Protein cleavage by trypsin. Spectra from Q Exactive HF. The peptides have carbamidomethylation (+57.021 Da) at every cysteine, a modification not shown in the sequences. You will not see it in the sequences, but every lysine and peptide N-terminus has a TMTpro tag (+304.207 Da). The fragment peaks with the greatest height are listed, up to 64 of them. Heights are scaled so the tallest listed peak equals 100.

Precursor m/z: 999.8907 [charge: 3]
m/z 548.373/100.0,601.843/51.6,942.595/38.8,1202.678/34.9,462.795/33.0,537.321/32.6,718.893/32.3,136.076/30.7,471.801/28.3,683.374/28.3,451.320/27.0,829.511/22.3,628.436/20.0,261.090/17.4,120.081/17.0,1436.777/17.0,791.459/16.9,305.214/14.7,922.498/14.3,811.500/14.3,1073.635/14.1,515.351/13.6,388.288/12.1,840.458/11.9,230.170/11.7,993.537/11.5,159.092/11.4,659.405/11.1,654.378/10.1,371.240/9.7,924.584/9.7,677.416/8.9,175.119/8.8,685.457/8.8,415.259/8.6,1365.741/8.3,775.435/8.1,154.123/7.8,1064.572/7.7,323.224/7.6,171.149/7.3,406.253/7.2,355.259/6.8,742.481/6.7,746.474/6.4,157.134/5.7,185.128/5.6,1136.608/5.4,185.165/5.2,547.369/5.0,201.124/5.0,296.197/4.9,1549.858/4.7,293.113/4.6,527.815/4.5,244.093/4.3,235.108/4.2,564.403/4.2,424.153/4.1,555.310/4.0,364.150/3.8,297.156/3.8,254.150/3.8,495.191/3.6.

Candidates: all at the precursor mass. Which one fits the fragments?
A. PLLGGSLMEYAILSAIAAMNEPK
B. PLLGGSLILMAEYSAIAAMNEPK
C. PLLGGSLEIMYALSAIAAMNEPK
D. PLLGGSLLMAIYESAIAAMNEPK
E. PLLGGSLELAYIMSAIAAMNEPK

Selected: A, PLLGGSLMEYAILSAIAAMNEPK. Count of matched b and y ions: 18 for A, 13 for B, 14 for C, 13 for D and 13 for E.

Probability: 0.99
Explained peaks:
451.320 y1
548.373 y2
677.416 y3
791.459 y4
922.498 y5
993.537 y6
1064.572 y7
515.351 b2
628.436 b3
685.457 b4
742.481 b5
829.511 b6
942.595 b7
1073.635 b8
1202.678 b9
1365.741 b10
1436.777 b11
1549.858 b12
659.405 y3-H2O
811.500 b6-H2O
924.584 b7-H2O
157.134 int AI-CO
185.128 int AI
201.124 int SL
235.108 int YA
244.093 int NE
261.090 int ME
293.113 int EY
364.150 int EYA
424.153 int MEY
495.191 int MEYA
136.076 Y immonium
305.214 intact tag